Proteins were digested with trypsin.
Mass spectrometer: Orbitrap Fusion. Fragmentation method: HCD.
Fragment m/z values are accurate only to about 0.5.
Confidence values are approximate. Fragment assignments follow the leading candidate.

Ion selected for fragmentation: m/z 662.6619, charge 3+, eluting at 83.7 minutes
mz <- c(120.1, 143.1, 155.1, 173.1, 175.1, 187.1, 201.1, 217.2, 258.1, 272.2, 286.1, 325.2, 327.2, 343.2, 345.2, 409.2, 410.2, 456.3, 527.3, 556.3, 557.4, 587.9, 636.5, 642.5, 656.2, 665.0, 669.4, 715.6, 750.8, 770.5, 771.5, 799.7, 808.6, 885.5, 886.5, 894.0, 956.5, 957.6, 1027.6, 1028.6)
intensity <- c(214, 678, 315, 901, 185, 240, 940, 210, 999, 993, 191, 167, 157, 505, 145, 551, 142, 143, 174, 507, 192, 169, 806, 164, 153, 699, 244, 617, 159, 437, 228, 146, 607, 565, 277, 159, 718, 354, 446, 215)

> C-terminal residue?
Arginine, written R.

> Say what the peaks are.
175.1 → y1
272.2 → y2
409.2 → y3
556.3 → y4
669.4 → y5
770.5 → y6
885.5 → y7
956.5 → y8
1027.6 → y9
587.9 → y10^2+
636.5 → y11^2+
665.0 → y12^2+
715.6 → y13^2+
750.8 → y14^2+
808.6 → y15^2+
201.1 → b2
258.1 → b3
799.7 → y15-H2O^2+
173.1 → a2
343.2 → y9^3+ or a4
120.1 → immonium F
410.2 → y3 iso1
771.5 → y6 iso1
886.5 → y7 iso1
957.6 → y8 iso1
1028.6 → y9 iso1

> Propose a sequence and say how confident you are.
1. AEGIDATGPFAADTLFHPR (very strong, 99%)

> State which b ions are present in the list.
b2 and b3.

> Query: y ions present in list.
y1, y2, y3, y4, y5, y6, y7, y8, y9, y10, y11, y12, y13, y14 and y15.